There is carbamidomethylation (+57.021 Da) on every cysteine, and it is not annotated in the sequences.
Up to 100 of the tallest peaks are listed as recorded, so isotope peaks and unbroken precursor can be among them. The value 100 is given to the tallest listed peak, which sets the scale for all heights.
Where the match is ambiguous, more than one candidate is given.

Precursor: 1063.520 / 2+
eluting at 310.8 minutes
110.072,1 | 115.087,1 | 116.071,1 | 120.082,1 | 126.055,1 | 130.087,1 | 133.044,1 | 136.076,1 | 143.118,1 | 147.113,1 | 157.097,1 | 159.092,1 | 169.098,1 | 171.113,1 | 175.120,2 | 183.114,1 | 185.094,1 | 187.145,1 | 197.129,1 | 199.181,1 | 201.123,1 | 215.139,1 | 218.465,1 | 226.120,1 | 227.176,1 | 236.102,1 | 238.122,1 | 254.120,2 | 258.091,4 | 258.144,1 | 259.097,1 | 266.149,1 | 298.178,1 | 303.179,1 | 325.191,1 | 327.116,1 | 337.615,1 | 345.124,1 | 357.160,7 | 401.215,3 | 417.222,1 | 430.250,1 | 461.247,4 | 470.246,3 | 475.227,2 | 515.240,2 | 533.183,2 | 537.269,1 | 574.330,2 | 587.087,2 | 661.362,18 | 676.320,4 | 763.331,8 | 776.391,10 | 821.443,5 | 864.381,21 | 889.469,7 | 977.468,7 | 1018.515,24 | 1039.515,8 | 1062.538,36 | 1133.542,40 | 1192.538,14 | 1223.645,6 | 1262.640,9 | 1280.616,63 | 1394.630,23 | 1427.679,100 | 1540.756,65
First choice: AASPCVLFFDELDSIGTQR - 0.99
PTMs: only the fixed ones; Molecular formula: C93H144N24O31S; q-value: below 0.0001
Marked peaks:
a2 115.09
Imm-F 120.08
Imm-C(cam) 133.04
int(IG-CO) 143.12
int(SP-CO) 157.10
int(IG) 171.11
y1 175.12
int(SI-H2O) 183.11
int(SP) 185.09
int(SI) 201.12
int(PC) 258.09
int(SIG) 258.14
int(PC) isotope 259.10
y2 303.18
int(SPC) 345.12
int(PCV) 357.16
y4 461.25
int(PCVL) 470.25
y5 574.33
y6 661.36
y7 776.39
y8 889.47
y9 1018.52
y10 1133.54
y11 1280.62
y12 1427.68
y13 1540.76

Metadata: Species listed for the study: Homo sapiens and Toxoplasma gondii RH. Conditions of this sample: strain: RH AP2XII-1 mAID / AP2XI-2 mAID; material: infected human foreskin fibroblast cells; genotype: AP2XII-1 and AP2XI-2 conditional double knockdown (auxin-inducible degron); treatment: indole-3-acetic acid (AP2 depletion); time: 48 h; medium: DMEM with 10% fetal bovine serum. Proteins were subjected to digestion with trypsin. The mass spectrometer used for acquisition was Q Exactive HF.